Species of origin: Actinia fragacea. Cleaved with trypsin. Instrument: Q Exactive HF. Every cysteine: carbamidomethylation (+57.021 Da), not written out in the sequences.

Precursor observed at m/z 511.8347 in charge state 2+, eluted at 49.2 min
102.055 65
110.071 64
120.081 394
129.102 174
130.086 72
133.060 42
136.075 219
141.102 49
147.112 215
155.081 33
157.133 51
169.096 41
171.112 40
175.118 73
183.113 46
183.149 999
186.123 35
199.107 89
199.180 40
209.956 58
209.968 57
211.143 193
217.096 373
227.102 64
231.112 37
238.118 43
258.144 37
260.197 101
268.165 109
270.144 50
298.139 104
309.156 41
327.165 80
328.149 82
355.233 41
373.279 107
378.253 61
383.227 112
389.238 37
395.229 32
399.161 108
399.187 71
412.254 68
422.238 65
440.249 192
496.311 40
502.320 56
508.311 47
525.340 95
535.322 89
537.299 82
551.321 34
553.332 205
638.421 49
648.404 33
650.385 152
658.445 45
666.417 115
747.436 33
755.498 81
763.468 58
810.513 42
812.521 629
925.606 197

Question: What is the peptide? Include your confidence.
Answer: PLGPTAIILK [99%]

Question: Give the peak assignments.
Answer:
183.149: a2
812.521: y8
147.112: y1
925.606: y9
211.143: b2
129.102: y1-H2O
650.385: b7
383.227: internal-PTAI
268.165: b3
373.279: y3
260.197: y2
199.107: internal-PT
537.299: b6
755.498: y7
327.165: internal-GPTA
130.086: y1-NH3
378.253: y7 2+
763.468: b8
270.144: internal-PTA
658.445: y6
496.311: internal-PTAII
171.112: internal-LG
155.081: internal-GP

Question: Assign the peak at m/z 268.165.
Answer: Ion b3 is the peak at m/z 268.165: the first 3 residues (PLG), charge 1+.

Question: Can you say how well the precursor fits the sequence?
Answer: Calculation gives m/z 511.8341, hence an error of +1.3 ppm.

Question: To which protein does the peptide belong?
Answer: Tenascin-like (LOC116304725, A0A6P8IWC6, Actinia tenebrosa), residues 204 to 213.